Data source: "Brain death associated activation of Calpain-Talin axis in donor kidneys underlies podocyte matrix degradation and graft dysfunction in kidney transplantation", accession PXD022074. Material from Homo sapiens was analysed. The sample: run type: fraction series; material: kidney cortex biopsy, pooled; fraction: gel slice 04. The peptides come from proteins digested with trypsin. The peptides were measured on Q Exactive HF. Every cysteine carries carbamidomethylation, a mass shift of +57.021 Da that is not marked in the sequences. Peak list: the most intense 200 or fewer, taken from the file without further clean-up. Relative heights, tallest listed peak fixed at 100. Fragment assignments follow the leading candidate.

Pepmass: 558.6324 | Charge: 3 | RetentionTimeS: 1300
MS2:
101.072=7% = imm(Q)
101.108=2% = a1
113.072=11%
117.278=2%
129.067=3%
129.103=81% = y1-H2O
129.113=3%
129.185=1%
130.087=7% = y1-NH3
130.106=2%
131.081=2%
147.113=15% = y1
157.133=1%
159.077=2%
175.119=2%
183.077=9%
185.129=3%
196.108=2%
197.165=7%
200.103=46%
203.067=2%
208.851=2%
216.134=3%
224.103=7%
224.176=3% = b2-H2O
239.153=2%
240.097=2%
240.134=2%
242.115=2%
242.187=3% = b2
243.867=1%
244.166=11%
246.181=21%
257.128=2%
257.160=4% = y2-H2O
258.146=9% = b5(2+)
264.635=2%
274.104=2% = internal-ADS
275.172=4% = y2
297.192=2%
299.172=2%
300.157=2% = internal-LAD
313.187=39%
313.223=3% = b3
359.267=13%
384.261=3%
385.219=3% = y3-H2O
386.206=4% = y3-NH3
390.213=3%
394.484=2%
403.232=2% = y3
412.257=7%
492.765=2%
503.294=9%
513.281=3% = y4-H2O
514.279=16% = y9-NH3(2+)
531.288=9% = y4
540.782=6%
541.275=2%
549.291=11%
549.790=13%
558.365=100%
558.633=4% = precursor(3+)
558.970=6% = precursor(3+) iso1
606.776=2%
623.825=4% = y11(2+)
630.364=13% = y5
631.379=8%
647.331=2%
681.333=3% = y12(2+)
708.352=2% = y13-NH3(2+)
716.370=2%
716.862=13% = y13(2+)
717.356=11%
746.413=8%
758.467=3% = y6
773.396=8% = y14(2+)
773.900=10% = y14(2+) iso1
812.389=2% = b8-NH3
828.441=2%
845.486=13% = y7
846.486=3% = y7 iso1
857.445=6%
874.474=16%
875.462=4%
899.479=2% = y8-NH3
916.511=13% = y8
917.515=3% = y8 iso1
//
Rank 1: KLADSDQASKVQQQK [99%]
Molecular formula: C69H120N22O26
Intensity explained: 39%
Protein: Nuclear mitotic apparatus protein 1 (NUMA1, Q14980)
Residues: 1557-1571
Observed mass: 1672.875 Da
Order taken from the database: D6-Q7